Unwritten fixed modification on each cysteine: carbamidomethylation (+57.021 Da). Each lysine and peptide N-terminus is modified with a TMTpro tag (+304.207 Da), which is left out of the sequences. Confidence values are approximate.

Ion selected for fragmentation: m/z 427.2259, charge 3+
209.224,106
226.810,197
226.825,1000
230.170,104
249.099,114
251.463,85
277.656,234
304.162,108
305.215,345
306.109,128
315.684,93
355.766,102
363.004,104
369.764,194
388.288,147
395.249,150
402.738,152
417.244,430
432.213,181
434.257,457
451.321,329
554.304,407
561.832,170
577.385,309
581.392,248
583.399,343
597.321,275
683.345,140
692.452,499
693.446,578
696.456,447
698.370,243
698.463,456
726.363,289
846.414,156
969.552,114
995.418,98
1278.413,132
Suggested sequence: EYEHLQ[Deamidated]R [0.98]
Modified residues: deamidation on Q6 | Formula: C50[13C]7H87N13[15N]2O18 | Calculated monoisotopic mass: 1278.6529 Da | Error: +2.3 ppm | Intensity explained: 34% | Cleavages seen: 5 of 6 | Protein match: Large ribosomal subunit protein bL9 (rplI, Q6MRP1) | Taxon: Bdellovibrio bacteriovorus | Precursor neutral mass: 1278.656 Da | Order not shown by the fragments: Q6-R7
Annotation:
ion	m/z
y2	304.162
y3	417.244
y4	554.304
y4^2+	277.656
y5	683.345
y6	846.414
b1	434.257
b2	597.321
b3	726.363
b4^2+	432.213
a3	698.370
intact tag	305.215

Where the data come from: Cleaved with trypsin. Source instrument: Orbitrap Fusion Lumos.